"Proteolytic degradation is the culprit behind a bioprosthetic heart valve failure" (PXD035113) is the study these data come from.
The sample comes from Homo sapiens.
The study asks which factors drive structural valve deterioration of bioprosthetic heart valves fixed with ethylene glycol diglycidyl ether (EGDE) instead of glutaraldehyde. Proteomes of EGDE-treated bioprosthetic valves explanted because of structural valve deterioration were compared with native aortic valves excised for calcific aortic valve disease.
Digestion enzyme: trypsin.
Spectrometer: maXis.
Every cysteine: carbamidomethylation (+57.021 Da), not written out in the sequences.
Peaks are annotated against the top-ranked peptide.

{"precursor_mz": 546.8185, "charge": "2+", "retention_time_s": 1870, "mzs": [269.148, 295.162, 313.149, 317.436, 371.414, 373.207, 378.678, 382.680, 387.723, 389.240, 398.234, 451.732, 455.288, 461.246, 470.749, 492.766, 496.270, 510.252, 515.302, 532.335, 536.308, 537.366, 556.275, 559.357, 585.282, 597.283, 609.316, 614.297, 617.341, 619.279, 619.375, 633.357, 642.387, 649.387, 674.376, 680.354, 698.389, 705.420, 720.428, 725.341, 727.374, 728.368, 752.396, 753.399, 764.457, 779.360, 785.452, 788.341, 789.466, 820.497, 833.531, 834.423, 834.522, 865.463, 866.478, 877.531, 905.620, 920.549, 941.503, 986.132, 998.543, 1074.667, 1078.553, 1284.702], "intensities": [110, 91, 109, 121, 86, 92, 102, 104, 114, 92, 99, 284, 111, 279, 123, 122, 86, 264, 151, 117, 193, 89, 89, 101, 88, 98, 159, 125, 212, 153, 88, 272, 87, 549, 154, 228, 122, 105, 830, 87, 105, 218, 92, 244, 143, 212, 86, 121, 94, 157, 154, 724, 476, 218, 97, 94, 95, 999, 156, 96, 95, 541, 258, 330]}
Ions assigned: 389.240 is y3 +EIK; 536.308 is y4 +F; 649.387 is y5 +L; 720.428 is y6 +A; 920.549 is y8 +SI; 373.207 is b4
Plausible peptides: {"TASIALFEIK": "99%"}
Molecular formula: C51H85N11O15; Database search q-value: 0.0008; Source protein: MAM domain-containing protein 2 (MAMDC2, Q7Z304); Neutral mass: 1091.622 Da; Specificity: one end was not made by the enzyme